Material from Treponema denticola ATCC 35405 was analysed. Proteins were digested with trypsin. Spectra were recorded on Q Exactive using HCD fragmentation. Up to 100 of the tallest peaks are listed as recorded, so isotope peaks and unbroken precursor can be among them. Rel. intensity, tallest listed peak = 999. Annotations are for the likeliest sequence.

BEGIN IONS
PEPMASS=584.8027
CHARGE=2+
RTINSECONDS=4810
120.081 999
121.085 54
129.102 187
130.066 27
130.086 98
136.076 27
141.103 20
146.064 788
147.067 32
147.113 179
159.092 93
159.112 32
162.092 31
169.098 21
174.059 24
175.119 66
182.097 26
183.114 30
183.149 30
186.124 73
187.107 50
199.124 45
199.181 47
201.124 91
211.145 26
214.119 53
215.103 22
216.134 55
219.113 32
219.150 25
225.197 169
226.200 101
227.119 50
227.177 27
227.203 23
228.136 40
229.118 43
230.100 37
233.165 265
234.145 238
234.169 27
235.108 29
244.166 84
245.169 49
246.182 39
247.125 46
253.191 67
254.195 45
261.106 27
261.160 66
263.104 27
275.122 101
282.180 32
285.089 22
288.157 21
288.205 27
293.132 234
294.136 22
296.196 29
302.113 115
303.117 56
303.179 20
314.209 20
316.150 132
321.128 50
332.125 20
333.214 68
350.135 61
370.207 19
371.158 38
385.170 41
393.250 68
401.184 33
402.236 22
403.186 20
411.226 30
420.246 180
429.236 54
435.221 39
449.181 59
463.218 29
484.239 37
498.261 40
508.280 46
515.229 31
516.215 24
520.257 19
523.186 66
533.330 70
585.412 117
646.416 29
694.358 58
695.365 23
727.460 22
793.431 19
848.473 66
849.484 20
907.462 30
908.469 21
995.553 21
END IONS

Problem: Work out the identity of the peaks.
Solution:
120.08  F immonium
121.09  F immonium 13C
129.10  y1-H2O
130.09  y1-NH3
146.06  a1
147.07  a1 13C
147.11  y1
159.11  int. SV-CO
169.10  int. SV-H2O
174.06  b1
183.11  int. IS-H2O
187.11  int. SV
199.18  int. II-CO
201.12  int. IS
216.13  y2-H2O
227.18  int. II
229.12  int. DI
234.15  y2
235.11  int. FS
293.13  a2
294.14  a2 13C
296.20  int. IIS-H2O
314.21  int. IIS
316.15  int. SDI
321.13  b2
332.13  int. FSD-H2O
333.21  y3
350.14  int. FSD
402.24  y4-H2O
420.25  y4
429.24  int. SDII
463.22  int. FSDI
523.19  b4
533.33  y5
646.42  y6
848.47  y8

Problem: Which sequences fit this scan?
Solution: {"(+42.01)-MFSDIISVSK": "90%"}

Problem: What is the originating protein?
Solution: TldD/PmbA family protein (TDE_1292, Q73N63), residues 403 to 412.